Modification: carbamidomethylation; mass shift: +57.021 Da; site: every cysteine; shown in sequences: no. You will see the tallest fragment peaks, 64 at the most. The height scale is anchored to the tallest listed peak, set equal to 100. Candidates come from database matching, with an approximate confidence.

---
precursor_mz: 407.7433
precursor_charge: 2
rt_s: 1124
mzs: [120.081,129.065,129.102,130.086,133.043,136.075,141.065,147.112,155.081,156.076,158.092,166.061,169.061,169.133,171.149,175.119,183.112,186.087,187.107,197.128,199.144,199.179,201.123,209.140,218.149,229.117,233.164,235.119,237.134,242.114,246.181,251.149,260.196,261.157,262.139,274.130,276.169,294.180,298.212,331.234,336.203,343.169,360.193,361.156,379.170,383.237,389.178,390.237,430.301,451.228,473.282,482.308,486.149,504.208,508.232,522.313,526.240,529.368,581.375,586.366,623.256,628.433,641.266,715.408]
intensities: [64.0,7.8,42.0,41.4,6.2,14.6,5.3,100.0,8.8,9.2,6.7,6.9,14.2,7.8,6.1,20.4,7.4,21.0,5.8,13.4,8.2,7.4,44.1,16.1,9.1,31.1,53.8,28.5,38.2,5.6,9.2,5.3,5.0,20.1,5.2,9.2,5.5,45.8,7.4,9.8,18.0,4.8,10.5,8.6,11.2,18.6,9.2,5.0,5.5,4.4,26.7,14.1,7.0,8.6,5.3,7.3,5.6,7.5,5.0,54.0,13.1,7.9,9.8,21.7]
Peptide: VEIINAR - 95%
PTMs: none
Chemical formula: C35H63N11O11
Share of listed intensity explained: 20%
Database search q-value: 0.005
Source protein: Glutathione hydrolase 5 proenzyme (Ggt5, Q9Z2A9)
Organism: Mus musculus
Order not shown by the fragments: I4-A6
Matched peaks:
* 158.092 = y1-NH3
* 175.119 = y1
* 201.123 = a2
* 229.117 = b2
* 343.169 = y3-NH3
* 473.282 = y4
* 586.366 = y5
* 715.408 = y6
Probable second peptide in the scan: HPGSFDVVHVK (3+), giving y1 147.112, b2 235.119, y2 246.181, b4 379.170, y3 383.237, y4 482.308, b5 526.240, y5 581.375, b6 641.266

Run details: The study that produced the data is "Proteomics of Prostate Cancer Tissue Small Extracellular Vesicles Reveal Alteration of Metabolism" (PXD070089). The sample is from Mus musculus. Recorded for this sample: material: prostate tissue small extracellular vesicles; extract: ultracentrifugation with iodixanol density cushion. The protein sample was treated with trypsin for digestion. Fragmentation by HCD; spectra measured on Q Exactive HF.